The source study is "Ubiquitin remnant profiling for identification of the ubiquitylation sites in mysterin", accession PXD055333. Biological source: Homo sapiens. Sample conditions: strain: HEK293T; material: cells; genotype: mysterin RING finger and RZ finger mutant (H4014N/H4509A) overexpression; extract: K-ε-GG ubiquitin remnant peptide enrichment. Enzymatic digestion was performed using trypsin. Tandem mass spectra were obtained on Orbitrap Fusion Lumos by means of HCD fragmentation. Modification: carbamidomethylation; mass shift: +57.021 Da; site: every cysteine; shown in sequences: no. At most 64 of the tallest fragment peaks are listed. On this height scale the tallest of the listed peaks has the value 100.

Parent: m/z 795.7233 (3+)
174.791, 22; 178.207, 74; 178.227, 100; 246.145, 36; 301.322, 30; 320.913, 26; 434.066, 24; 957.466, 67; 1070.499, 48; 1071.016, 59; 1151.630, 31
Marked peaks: 957.466: y9 | 1071.016: y21++ | 1070.499: b21++
Peptide candidates:
  (ac)-MAARDELGLGGDSLEAM(ox)PVPAAR (55%)